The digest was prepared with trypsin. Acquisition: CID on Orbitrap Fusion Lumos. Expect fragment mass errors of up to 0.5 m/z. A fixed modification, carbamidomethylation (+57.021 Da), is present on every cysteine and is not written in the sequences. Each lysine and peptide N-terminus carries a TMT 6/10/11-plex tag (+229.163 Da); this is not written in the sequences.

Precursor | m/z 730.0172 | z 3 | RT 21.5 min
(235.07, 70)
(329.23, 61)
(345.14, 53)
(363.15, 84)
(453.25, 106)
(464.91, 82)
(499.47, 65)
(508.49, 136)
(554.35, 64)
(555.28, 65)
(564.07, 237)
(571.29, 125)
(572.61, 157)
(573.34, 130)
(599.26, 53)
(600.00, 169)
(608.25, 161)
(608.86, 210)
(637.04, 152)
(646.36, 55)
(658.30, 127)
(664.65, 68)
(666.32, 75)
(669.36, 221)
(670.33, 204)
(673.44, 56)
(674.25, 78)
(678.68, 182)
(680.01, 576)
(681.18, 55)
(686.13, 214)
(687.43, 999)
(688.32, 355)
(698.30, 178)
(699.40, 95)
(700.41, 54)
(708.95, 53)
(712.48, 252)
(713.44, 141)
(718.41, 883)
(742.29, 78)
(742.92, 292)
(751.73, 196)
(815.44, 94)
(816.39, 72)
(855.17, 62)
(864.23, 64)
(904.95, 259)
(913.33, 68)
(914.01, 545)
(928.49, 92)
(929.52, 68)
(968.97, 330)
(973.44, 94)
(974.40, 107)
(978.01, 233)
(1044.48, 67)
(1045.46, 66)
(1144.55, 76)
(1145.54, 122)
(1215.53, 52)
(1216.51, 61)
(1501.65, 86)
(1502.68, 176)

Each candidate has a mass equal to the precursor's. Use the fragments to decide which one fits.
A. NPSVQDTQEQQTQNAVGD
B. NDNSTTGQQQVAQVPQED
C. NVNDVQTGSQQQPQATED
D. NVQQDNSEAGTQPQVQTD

(D)
b and y ions matched: 0 for A, 1 for B, 2 for C and 12 for D.

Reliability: 99%
Ions assigned:
| m/z | ion |
|---|---|
| 687.43 | y6 or b11++ |
| 968.97 | b16-H2O++ |
| 669.36 | y6-H2O |
| 751.73 | b12++ |
| 608.25 | b9++ |
| 637.04 | b10++ |
| 508.49 | b7++ |
| 571.29 | b3 |
| 973.44 | y9 |
| 815.44 | y7 |
| 928.49 | b6 |
| 1501.65 | b12 |
| 363.15 | y3 |
| 464.91 | b6++ |
| 742.29 | b12-H2O++ |
| 1144.55 | b8 |
| 235.07 | y2 |
| 929.52 | b6 M+1 |
| 913.33 | b15++ |
| 1044.48 | y10 |
| 554.35 | b3-NH3 |
| 345.14 | y3-H2O |
| 599.26 | b9-H2O++ |
| 1215.53 | b9 |